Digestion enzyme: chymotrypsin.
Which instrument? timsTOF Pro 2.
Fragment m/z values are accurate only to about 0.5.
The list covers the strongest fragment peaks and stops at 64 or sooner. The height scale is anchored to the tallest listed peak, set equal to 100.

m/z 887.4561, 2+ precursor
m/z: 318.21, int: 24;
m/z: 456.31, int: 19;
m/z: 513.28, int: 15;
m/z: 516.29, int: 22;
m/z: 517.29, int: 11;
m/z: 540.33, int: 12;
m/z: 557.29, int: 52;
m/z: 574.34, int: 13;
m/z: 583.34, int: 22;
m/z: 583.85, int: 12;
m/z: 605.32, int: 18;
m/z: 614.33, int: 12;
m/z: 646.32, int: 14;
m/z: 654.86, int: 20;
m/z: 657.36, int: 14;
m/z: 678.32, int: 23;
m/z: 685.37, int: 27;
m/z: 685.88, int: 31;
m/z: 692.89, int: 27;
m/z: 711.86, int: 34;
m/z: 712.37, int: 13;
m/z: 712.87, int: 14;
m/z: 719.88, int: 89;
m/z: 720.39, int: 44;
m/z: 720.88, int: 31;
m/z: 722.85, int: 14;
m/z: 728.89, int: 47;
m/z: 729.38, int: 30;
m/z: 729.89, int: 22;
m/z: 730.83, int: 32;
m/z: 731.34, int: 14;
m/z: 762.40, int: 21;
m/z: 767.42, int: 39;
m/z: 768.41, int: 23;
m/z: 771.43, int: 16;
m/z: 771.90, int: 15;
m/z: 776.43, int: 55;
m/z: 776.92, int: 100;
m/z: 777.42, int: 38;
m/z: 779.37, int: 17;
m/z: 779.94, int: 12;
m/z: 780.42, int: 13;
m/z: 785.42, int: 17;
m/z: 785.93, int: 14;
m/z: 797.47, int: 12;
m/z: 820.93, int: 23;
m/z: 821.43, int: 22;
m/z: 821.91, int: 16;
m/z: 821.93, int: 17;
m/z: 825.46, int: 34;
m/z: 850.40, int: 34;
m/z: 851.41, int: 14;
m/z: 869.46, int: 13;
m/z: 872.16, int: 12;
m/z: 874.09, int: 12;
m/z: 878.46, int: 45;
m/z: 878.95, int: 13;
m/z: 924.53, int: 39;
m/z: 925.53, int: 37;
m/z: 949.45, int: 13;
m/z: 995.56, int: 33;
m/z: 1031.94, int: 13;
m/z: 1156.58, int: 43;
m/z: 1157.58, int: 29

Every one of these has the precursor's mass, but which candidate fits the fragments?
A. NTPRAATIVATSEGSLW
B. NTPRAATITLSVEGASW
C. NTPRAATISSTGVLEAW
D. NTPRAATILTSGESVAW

Candidate A.

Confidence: high
Peaks accounted for:
318.21,y2
678.32,y6
779.37,y7
850.40,y8
949.45,y9
779.94,y15^2+
540.33,b5
712.37,b7
825.46,b8
924.53,b9
995.56,b10
728.89,b15^2+
583.34,a6
797.47,a8
878.46,parent-H2O^2+
851.41,y8 isotope